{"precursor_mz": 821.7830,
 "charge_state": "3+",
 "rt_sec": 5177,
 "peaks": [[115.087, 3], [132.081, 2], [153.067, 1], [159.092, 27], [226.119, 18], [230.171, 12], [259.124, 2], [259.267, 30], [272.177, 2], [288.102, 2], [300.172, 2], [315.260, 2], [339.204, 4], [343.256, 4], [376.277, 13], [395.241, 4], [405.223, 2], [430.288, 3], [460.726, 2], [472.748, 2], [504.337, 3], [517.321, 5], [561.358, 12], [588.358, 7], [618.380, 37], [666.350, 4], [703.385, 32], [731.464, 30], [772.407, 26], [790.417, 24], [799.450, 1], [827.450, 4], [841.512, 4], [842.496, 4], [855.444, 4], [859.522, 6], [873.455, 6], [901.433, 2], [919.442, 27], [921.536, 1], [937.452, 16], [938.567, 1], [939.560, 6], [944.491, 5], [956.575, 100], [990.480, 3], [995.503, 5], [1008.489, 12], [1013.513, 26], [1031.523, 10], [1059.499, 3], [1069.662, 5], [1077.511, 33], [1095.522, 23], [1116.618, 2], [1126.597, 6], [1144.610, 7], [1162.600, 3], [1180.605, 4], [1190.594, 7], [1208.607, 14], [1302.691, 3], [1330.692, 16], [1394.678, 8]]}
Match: [TMT6plex]-ISSADSM[Oxidation]ASLWIPQLGGQK[TMT6plex] (secure)
Mods: a TMT 6/10/11-plex tag on the N-terminus, oxidation on M7 and a TMT 6/10/11-plex tag on K19
Elemental formula: C103[13C]8H181N25[15N]2O33S
Theoretical neutral mass: 2462.3245 Da
Mass error: +1.1 ppm
Matched intensity: 82%
Backbone bonds with an ion: 18 of 18
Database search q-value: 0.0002
Protein: Quinol oxidase subunit 2 (qoxA, P34957)
Protein positions: 169-187
Taxon: Bacillus subtilis
Precursor neutral mass: 2462.327 Da
Order not shown by the fragments: none
Peak identities: [(159.092, "immonium W"), (226.119, "int. PQ"), (230.171, "tag ion"), (272.177, "int. LW-CO"), (300.172, "int. LW"), (315.260, "a1"), (339.204, "int. IPQ"), (343.256, "b1"), (376.277, "y1"), (430.288, "b2"), (504.337, "y2"), (517.321, "b3"), (561.358, "y3"), (588.358, "b4"), (618.380, "y4"), (703.385, "b5"), (731.464, "y5"), (772.407, "b6-H2O"), (790.417, "b6"), (842.496, "y6-NH3"), (859.522, "y6"), (873.455, "b7-CH4SO"), (919.442, "b7-H2O"), (937.452, "b7"), (944.491, "b8-CH4SO"), (956.575, "y7"), (990.480, "b8-H2O"), (1008.489, "b8"), (1031.523, "b9-CH4SO"), (1069.662, "y8"), (1077.511, "b9-H2O"), (1095.522, "b9"), (1144.610, "b10-CH4SO"), (1180.605, "a10"), (1190.594, "b10-H2O"), (1208.607, "b10"), (1330.692, "b11-CH4SO"), (1394.678, "b11")]

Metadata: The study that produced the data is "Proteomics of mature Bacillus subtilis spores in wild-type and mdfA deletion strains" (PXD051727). Organism: Bacillus subtilis PY79. Experimental condition: strain: PY79; material: mature spores; extract: high pH reversed-phase peptide fraction; fraction: 7. Digested with trypsin. For these measurements the instrument was Orbitrap Fusion.